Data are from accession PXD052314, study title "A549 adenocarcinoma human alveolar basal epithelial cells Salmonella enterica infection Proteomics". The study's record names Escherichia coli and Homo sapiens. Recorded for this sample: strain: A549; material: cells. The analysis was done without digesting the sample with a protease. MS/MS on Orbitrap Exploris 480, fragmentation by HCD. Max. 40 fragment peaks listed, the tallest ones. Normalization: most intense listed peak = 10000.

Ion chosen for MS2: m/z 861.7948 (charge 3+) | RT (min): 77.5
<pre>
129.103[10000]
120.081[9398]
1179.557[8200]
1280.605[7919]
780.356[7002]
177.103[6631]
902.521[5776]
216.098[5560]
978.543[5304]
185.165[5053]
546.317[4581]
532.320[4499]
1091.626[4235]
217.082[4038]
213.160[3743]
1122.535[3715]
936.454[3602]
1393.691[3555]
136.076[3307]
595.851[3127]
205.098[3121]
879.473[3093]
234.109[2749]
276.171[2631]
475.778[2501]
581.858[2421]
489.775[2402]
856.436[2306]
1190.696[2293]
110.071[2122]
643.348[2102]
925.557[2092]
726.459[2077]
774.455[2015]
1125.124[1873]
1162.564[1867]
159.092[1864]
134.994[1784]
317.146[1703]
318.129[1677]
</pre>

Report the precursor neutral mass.
Multiplying (m/z − 1.00728) by 3 gives a neutral mass of 2582.363 Da.

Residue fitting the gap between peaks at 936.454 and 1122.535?
The match is tryptophan (W): gap 186.081, residue mass 186.079.

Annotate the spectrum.
Imm-F	120.081
Imm-W	159.092
a2+	177.103
int(VI-CO)	185.165
b2+	205.098
int(VI)	213.160
y2-H2O+	216.098
y2-NH3+	217.082
y2+	234.109
int(FK)	276.171
y3-H2O+	317.146
y3-NH3+	318.129
b9++	489.775
b10++	546.317
b11++	595.851
y8+	780.356
b8+	879.473
b16++	902.521
y9+	936.454
b9+	978.543
b10+	1091.626
y10+	1122.535
b21++	1125.124
y11+	1179.557
b11+	1190.696
y12+	1280.605
y13+	1393.691

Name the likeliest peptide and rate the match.
GFFKKGDVVIVLTGWRPGSGFTNT, probability 99%